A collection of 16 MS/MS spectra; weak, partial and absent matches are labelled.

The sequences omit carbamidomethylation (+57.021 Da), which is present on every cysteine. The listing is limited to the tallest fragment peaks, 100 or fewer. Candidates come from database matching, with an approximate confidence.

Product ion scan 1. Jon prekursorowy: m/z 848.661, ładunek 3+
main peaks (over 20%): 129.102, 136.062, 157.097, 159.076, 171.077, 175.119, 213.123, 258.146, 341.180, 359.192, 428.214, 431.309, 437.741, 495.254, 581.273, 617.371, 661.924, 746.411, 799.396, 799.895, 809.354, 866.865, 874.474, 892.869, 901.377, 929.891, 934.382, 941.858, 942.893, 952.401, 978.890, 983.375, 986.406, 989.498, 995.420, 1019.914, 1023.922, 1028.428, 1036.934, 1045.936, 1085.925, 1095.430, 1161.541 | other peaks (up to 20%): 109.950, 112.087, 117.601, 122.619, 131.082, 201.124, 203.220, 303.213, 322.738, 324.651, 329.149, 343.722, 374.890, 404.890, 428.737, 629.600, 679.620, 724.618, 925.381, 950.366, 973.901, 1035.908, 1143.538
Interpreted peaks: 175.119: y1 +R, 303.213: y2 +K, 431.309: y3 +K, 617.371: y5 +GE, 746.411: y6 +E, 874.474: y7 +Q, 437.741: y7++, 989.498: y8 +D, 495.254: y8++, 1161.541: y10 +GD, 581.273: y10++, 159.076: b2 +TG, 258.146: b3 +V, 359.192: b4 +T, 428.737: y7-H2O++, 1143.538: y10-H2O, 809.354: y14-H3PO4++, 866.865: y15-H3PO4++, 950.366: y16-H3PO4++, 341.180: b4-H2O, 428.214: b5-H2O, 131.082: a2, 129.102: internal GV-CO, 157.097: internal GV, 201.124: internal VT, 112.087: imm(R-NH3)
Ranking:
1) TGVTSTS(+79.97)DS(+79.97)EEEGDDQEGEKKR | 0.80
2) TGVTS(+79.97)TSDS(+79.97)EEEGDDQEGEKKR | 0.10
These differ only in where the modification sits.

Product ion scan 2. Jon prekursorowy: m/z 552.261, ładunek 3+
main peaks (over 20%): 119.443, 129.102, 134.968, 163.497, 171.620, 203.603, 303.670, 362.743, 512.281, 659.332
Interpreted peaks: no ion series assigned
Ranking: no reliable match

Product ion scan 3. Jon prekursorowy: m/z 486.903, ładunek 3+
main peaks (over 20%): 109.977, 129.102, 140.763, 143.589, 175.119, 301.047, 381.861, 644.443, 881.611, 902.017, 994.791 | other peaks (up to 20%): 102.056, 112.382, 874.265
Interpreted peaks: no ion series assigned
Ranking: none found

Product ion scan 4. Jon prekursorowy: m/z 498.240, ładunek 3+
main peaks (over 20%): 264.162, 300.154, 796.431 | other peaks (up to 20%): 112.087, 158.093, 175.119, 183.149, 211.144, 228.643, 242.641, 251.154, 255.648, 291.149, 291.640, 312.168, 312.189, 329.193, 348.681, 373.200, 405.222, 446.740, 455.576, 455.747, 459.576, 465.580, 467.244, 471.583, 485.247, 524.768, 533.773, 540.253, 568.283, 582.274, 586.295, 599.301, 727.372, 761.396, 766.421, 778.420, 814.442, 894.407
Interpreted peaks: 175.119: y1 +R, 329.193: y3 +PG, 894.407: y8, 242.641: b4++, 599.301: b5 +D, 300.154: b5++, 348.681: b6++ +P, 405.222: b7++ +L, 455.747: b8++ +T, 158.093: y1-NH3, 312.168: y3-NH3, 485.247: y5-H3PO4, 586.295: y6-H3PO4, 796.431: y8-H3PO4, 467.244: b4-NH3, 582.274: b5-NH3, 291.149: b5-H2O++, 291.640: b5-NH3++, 446.740: b8-H2O++, 533.773: b10-H3PO4++, 465.580: precursor-H3PO4+++, 183.149: internal PL-CO, 211.144: internal PL, 312.189: internal PLT, 112.087: imm(R-NH3)
Ranking:
1) RRGNDPLTSS(+79.97)PGR | 0.80
2) RRGNDPLTS(+79.97)SPGR | 0.10
3) RRGNDPLT(+79.97)SSPGR | 0.05
These differ only in where the modification sits.

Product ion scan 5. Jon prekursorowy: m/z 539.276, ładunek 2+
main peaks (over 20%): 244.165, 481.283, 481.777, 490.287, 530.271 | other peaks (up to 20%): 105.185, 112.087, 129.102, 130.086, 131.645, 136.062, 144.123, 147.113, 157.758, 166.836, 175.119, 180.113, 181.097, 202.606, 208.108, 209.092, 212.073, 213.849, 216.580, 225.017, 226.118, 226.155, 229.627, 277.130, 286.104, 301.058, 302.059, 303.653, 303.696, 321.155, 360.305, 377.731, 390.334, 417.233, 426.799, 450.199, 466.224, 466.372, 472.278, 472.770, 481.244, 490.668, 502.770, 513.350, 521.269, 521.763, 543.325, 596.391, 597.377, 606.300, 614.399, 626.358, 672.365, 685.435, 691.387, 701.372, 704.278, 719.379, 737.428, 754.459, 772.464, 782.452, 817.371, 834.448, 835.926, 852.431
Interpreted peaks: 147.113: y1 +K, 244.165: y2 +P, 513.350: y4 +RL, 614.399: y5 +T, 685.435: y6 +A, 852.431: y7 +S(+79.97), 226.118: b2 +QP, 466.224: b8++, 129.102: y1-H2O, 130.086: y1-NH3, 226.155: y2-H2O, 596.391: y5-H2O, 597.377: y5-NH3, 754.459: y7-H3PO4, 377.731: y7-H3PO4++, 208.108: b2-H2O, 209.092: b2-NH3, 704.278: b6-NH3, 417.233: b8-H3PO4++, 490.287: precursor-H3PO4++, 530.271: precursor-H2O++, 112.087: imm(R-NH3)
Ranking:
1) QPS(+79.97)ATRLPK | 0.99

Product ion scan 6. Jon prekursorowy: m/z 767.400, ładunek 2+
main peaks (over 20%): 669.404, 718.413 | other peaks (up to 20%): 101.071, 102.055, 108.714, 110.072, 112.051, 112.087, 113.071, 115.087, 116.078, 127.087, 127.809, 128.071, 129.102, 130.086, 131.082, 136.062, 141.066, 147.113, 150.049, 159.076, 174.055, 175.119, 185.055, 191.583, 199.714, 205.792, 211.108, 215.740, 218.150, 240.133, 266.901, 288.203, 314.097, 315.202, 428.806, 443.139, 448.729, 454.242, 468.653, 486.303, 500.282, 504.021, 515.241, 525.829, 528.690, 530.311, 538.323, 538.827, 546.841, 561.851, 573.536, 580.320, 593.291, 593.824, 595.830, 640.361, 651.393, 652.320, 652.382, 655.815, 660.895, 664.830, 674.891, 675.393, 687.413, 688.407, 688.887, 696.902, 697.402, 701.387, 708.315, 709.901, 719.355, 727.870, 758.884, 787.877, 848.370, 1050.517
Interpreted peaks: no ion series assigned
Ranking: unknown

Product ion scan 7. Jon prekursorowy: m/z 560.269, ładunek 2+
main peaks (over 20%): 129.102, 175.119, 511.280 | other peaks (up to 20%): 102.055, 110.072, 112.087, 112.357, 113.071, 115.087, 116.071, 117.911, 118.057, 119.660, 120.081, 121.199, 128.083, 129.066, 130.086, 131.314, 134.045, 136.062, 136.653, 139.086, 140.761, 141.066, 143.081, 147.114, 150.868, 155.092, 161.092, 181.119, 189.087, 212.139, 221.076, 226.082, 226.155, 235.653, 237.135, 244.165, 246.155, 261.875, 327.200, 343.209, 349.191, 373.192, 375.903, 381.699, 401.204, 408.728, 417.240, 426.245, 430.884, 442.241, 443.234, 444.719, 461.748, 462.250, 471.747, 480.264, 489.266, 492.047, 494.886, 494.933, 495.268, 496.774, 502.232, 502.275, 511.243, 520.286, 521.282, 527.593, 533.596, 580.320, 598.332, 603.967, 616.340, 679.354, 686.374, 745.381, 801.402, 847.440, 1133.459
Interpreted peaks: no ion series assigned
Ranking: unassigned

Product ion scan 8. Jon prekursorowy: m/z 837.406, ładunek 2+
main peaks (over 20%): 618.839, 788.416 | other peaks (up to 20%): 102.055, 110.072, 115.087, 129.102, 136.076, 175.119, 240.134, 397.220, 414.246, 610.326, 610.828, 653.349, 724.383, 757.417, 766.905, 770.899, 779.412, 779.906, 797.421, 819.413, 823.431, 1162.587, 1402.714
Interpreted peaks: no ion series assigned
Ranking: no reliable match

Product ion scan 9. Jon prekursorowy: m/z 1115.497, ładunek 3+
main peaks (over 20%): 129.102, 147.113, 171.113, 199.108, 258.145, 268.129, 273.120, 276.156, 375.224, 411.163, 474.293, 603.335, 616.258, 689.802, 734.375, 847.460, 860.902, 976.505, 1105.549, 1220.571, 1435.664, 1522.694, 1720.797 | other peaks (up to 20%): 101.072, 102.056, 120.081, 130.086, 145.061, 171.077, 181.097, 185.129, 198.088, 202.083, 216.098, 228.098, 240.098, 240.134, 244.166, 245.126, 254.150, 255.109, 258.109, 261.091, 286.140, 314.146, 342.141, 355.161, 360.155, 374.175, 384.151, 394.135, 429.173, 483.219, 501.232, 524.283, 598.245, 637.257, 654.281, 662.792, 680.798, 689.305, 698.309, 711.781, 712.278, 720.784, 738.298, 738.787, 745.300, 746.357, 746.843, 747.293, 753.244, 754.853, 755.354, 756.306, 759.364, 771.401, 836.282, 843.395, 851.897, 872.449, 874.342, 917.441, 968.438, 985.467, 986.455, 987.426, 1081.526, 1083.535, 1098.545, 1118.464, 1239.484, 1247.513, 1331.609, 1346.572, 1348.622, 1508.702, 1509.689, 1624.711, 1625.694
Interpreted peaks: 147.113: y1 +K, 276.156: y2 +E, 375.224: y3 +V, 474.293: y4 +V, 603.335: y5 +E, 734.375: y6 +M, 847.460: y7 +L, 976.505: y8 +E, 1105.549: y9 +E, 1220.571: y10 +D, 1348.622: y11 +Q, 1435.664: y12 +S, 1522.694: y13 +S, 1720.797: y15 +PT, 860.902: y15++, 917.441: y16++ +L, 145.061: b2 +SG, 216.098: b3 +A, 273.120: b4 +G, 360.155: b5 +S, 753.244: b8 +S(+79.97)PE, 1239.484: b12, 720.784: b14++ +NS, 756.306: b15++ +A, 129.102: y1-H2O, 130.086: y1-NH3, 258.145: y2-H2O, 1331.609: y11-NH3, 851.897: y15-H2O++, 198.088: b3-H2O, 255.109: b4-H2O, 342.141: b5-H2O, 429.173: b6-H3PO4, 836.282: b9-H2O, 711.781: b14-H2O++, 712.278: b14-NH3++, 747.293: b15-H2O++, 245.126: a4, 171.113: internal PT-CO, 181.097: internal PT-H2O, 185.129: internal AL, 199.108: internal PT, 202.083: internal NS, 240.098: internal EQ-H2O, 258.109: internal EQ, 261.091: internal ME, 268.129: internal PTS-H2O, 286.140: internal PTS, 374.175: internal ELM, 501.232: internal PTSSQ, 616.258: internal PTSSQD, 101.072: imm(Q), 102.056: imm(E)
Ranking:
1) SGAGSS(+79.97)PETKEQNSALPTSSQDEELMEVVEK | 0.85
2) SGAGSSPET(+79.97)KEQNSALPTSSQDEELMEVVEK | 0.05
These differ only in where the modification sits.

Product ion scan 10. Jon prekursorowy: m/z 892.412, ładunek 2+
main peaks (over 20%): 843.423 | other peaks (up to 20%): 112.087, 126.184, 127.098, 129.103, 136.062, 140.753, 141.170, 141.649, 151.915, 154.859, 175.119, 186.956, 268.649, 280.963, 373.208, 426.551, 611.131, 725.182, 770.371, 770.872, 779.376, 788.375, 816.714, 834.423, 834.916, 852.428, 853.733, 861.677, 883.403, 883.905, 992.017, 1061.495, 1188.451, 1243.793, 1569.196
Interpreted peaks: no ion series assigned
Ranking: not identified

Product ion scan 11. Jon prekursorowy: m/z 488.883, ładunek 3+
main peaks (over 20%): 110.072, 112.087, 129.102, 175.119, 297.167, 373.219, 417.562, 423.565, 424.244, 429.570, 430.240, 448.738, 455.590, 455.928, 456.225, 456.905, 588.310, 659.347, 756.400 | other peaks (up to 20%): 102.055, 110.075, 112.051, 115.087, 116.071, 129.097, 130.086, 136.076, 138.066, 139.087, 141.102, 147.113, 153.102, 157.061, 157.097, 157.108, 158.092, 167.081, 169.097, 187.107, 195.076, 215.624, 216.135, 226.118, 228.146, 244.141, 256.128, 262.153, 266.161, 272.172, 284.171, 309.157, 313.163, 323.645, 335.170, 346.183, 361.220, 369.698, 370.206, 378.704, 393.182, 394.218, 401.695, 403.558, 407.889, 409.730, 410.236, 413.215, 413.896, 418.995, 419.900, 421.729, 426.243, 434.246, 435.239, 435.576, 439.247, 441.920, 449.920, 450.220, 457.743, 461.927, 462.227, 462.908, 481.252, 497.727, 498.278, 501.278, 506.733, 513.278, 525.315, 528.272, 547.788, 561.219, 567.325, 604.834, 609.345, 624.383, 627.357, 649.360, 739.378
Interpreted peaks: no ion series assigned
Ranking: no reliable match

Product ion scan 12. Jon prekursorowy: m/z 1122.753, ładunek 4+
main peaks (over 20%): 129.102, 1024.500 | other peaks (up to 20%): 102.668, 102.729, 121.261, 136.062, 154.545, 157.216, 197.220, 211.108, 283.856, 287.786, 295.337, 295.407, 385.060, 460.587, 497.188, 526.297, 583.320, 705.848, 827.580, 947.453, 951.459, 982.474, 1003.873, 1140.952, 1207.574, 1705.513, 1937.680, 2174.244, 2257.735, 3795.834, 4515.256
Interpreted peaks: no ion series assigned
Ranking: none found

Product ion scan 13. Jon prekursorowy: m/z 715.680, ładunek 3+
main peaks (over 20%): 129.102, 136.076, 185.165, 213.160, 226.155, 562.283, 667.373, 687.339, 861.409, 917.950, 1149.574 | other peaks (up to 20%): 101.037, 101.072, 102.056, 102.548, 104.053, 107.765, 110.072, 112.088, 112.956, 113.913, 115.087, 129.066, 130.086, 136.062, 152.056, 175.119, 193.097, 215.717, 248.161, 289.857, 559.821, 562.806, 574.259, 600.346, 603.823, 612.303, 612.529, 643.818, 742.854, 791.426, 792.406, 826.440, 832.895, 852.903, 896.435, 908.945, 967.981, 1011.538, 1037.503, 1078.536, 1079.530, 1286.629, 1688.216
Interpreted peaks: 248.161: y2 +TK, 213.160: b2 +IV, 129.102: y1-H2O, 130.086: y1-NH3, 562.283: y6-H3PO4, 791.426: y8-H3PO4, 1078.536: y11-H3PO4, 1149.574: y12-H3PO4, 1286.629: y13-H3PO4, 643.818: y13-H3PO4++, 687.339: y14-H3PO4++, 832.895: y16-H3PO4++, 861.409: y17-H3PO4++, 917.950: y18-H3PO4++, 185.165: a2, 101.072: imm(Q), 110.072: imm(H), 136.076: imm(Y), 1079.530: y11-H3PO4 iso1
Ranking:
1) IVIGYQSHADTATKS(+79.97)GSTTK | 0.50
2) IVIGYQSHADTATKSGS(+79.97)TTK | 0.30
3) IVIGYQSHADTATKSGST(+79.97)TK | 0.10
4) IVIGYQSHADTAT(+79.97)KSGSTTK | 0.05
These differ only in where the modification sits.

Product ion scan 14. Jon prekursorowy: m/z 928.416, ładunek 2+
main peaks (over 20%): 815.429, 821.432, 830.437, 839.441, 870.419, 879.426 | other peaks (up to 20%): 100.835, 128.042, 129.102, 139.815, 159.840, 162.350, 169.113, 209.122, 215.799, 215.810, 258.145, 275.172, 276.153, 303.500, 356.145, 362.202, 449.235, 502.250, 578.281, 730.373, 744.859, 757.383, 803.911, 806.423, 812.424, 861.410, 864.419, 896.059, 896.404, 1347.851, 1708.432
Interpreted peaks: no ion series assigned
Ranking: unassigned

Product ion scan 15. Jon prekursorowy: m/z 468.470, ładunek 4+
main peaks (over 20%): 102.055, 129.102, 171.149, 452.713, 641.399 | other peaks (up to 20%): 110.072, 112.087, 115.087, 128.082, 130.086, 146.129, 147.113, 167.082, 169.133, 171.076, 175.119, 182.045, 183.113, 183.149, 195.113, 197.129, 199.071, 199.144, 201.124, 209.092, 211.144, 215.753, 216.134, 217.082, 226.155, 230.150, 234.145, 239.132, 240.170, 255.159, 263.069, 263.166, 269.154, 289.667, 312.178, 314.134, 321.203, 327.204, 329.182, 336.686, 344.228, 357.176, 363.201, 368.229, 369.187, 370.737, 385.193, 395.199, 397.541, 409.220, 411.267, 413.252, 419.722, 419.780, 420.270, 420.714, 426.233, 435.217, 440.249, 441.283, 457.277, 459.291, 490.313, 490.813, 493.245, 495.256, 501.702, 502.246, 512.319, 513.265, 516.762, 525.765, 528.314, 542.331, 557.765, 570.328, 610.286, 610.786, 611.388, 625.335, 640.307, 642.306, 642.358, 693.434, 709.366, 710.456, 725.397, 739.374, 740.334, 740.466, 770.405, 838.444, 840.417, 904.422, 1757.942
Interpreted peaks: 147.113: y1 +K, 234.145: y2 +S, 459.291: y4 +PK, 230.150: y4++, 740.334: y6 +NS(+79.97), 501.702: y8++ +DM(+15.99), 129.102: b2++ +KK, 457.277: b4 +AE, 770.405: b7 +PSE, 130.086: y1-NH3, 216.134: y2-H2O, 344.228: y3-H2O, 441.283: y4-H2O, 528.314: y5-H3PO4, 642.358: y6-H3PO4, 395.199: y7-H3PO4++, 904.422: y8-H3PO4, 452.713: y8-H3PO4++, 502.246: y9-H3PO4++, 610.286: y11-H3PO4++, 240.170: b2-NH3, 440.249: b4-NH3, 269.154: b5-NH3++, 312.178: b6-H2O++, 426.233: b8-H2O++, 314.134: internal EPS, 329.182: internal KAE, 102.055: imm(E), 610.786: y11-H3PO4++ iso1
Ranking:
1) KKAEPSEVDM(+15.99)NS(+79.97)PKSK | 0.99

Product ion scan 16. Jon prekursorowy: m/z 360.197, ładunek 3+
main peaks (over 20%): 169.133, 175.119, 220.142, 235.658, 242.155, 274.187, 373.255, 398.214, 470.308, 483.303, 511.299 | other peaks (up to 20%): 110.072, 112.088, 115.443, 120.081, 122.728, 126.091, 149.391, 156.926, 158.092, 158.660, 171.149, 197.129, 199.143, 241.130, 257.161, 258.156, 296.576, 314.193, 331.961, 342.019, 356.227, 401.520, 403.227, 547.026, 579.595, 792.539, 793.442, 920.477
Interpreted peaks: 175.119: y1 +R, 274.187: y2 +V, 373.255: y3 +V, 470.308: y4 +P, 235.658: y4++, 258.156: b2 +TR, 158.092: y1-NH3, 257.161: y2-NH3, 356.227: y3-NH3, 241.130: b2-NH3, 398.214: b4-H3PO4, 511.299: b5-H3PO4, 169.133: internal PV-CO, 171.149: internal VV-CO, 197.129: internal PV, 199.143: internal VV, 112.088: imm(R-NH3)
Ranking:
1) TRAS(+79.97)LPVVR | 0.95

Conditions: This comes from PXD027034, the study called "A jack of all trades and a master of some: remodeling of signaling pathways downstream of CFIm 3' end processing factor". organism=Homo sapiens. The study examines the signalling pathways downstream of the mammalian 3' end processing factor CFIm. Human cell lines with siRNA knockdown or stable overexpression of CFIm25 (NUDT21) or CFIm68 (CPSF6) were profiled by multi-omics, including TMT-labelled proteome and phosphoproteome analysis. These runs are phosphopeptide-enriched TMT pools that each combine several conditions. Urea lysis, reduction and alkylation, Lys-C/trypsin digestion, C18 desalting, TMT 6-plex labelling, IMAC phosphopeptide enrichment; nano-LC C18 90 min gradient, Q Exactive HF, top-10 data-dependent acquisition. The peptides were measured on Q Exactive HF.